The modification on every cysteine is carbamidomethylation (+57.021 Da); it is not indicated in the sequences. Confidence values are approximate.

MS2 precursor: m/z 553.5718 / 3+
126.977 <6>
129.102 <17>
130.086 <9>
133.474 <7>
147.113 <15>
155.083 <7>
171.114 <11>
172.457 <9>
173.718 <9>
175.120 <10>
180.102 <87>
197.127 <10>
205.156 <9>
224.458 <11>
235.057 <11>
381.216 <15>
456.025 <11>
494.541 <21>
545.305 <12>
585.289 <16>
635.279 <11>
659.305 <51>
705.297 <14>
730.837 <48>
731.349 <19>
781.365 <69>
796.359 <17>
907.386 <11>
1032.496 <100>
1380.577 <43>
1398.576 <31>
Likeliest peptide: LM[Oxidation]EGEDATHYDSFK
P(correct): 0.90
Modifications: oxidation on M2 | Calculated mass: 1657.6930 Da | Matched intensity: 31% | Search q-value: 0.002 | Protein's organism: Trichoplusia ni
Matched peaks:
126.977 <6> = n/a
129.102 <17> = y1-H2O
130.086 <9> = y1-NH3
133.474 <7> = n/a
147.113 <15> = y1
155.083 <7> = n/a
171.114 <11> = n/a
172.457 <9> = n/a
173.718 <9> = n/a
175.120 <10> = n/a
180.102 <87> = n/a
197.127 <10> = b2-CH4SO
205.156 <9> = n/a
224.458 <11> = n/a
235.057 <11> = n/a
381.216 <15> = y3
456.025 <11> = n/a
494.541 <21> = n/a
545.305 <12> = n/a
585.289 <16> = n/a
635.279 <11> = y11 2+
659.305 <51> = y5
705.297 <14> = n/a
730.837 <48> = n/a
731.349 <19> = n/a
781.365 <69> = n/a
796.359 <17> = y6
907.386 <11> = n/a
1032.496 <100> = n/a
1380.577 <43> = y12-H2O
1398.576 <31> = y12

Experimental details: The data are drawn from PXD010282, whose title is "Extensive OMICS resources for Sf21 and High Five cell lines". Species in the dataset: Spodoptera frugiperda and Trichoplusia ni. Conditions of this sample: strain: High Five; material: cells; extract: tryptic peptides, high pH reversed-phase prefractionated; method: MaxQuant Andromeda peak list, HCD FTMS. Digested with trypsin. Peaks come from MaxQuant's processed lists, in which most multiply charged fragments are given as 1+.